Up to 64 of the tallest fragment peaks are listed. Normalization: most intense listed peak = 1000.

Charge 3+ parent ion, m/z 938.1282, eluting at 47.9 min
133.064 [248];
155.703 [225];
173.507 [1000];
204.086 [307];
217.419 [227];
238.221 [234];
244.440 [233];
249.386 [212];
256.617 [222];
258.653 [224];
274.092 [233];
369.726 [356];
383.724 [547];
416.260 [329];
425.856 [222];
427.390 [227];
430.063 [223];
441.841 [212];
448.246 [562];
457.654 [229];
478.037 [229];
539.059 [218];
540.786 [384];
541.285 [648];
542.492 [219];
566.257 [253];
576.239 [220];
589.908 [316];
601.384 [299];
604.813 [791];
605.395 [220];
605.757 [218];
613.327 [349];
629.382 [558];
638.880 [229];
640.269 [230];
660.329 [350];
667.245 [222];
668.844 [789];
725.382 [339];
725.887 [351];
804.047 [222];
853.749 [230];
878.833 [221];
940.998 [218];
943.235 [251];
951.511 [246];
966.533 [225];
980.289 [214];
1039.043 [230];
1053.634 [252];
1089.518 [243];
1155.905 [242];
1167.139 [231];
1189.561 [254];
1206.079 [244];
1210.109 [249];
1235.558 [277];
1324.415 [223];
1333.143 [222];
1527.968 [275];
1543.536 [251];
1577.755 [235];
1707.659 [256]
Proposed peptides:
* (tmt)-GTQLHEANQQLQFENNAEDLQR 99%
Modifications: a TMT 6/10/11-plex tag on the N-terminus
Formula: C115[13C]4H187N36[15N]O42
Calculated mass: 2811.3739 Da
Mass error: -3.9 ppm
Matched intensity: 30%
Backbone bonds with an ion: 11 of 21
Protein: Spectrin alpha chain, erythrocytic 1 (SPTA1, P02549)
Residues: 680-701
Neutral mass: 2811.363 Da
Order not shown by the fragments: G1-L4, F13-A17, E18-D19, L20-R22
Assigned peaks:
133.064 [248] none;
155.703 [225] none;
173.507 [1000] none;
204.086 [307] none;
217.419 [227] none;
238.221 [234] none;
244.440 [233] none;
249.386 [212] none;
256.617 [222] none;
258.653 [224] none;
274.092 [233] none;
369.726 [356] none;
383.724 [547] b5++;
416.260 [329] y3;
425.856 [222] none;
427.390 [227] none;
430.063 [223] none;
441.841 [212] none;
448.246 [562] b6++;
457.654 [229] none;
478.037 [229] none;
539.059 [218] none;
540.786 [384] b8++;
541.285 [648] none;
542.492 [219] none;
566.257 [253] none;
576.239 [220] none;
589.908 [316] none;
601.384 [299] a4;
604.813 [791] b9++;
605.395 [220] none;
605.757 [218] none;
613.327 [349] none;
629.382 [558] b4;
638.880 [229] none;
640.269 [230] none;
660.329 [350] y5;
667.245 [222] none;
668.844 [789] b10++;
725.382 [339] b11++;
725.887 [351] b11++ isotope;
804.047 [222] none;
853.749 [230] none;
878.833 [221] none;
940.998 [218] none;
943.235 [251] none;
951.511 [246] none;
966.533 [225] b7;
980.289 [214] none;
1039.043 [230] none;
1053.634 [252] none;
1089.518 [243] none;
1155.905 [242] none;
1167.139 [231] none;
1189.561 [254] none;
1206.079 [244] none;
1210.109 [249] none;
1235.558 [277] y10;
1324.415 [223] none;
1333.143 [222] none;
1527.968 [275] none;
1543.536 [251] none;
1577.755 [235] none;
1707.659 [256] none

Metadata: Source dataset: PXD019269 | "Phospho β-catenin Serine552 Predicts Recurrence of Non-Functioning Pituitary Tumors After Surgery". The sample comes from Homo sapiens. Experimental condition: material: pituitary tumour tissue; clinical group: non-functioning pituitary tumour; extract: TiO2 phosphopeptide enrichment; tmt channels: non-invasive/non-recurrent (126), invasive (127, 129), recurrent (130); fraction: bRPLC fraction 9. Enzymatic digestion was performed using trypsin. Setup: LTQ Orbitrap, HCD.